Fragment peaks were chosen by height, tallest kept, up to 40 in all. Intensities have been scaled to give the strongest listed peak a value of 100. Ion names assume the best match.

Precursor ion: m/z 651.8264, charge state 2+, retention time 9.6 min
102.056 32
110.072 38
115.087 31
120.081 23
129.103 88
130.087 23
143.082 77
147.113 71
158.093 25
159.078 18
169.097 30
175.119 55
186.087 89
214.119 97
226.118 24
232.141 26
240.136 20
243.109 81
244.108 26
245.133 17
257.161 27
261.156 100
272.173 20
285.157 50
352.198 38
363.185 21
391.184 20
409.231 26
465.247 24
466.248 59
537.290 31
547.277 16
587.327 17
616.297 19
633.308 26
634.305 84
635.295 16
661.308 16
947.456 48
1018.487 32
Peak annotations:
147.113 y1
947.456 y9
1018.487 y10
143.082 b2
214.119 b3
285.157 b4
129.103 y1-H2O
130.087 y1-NH3
257.161 y2-H2O
115.087 a2
Possible sequences:
- AAAAAGSTQNQGQK (strong, 90%)
Mass error: +4.5 ppm
Explained intensity: 34%
Backbone bonds with an ion: 5 of 13
Organism: Caenorhabditis elegans
Measured neutral mass: 1301.638 Da
Residues the ladder does not order: G6-Q13

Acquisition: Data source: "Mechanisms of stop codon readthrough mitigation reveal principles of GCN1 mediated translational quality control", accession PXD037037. The study covers Caenorhabditis elegans and Homo sapiens. The protease used was trypsin. Peptides were fragmented with HCD and the spectra were recorded on Q Exactive HF.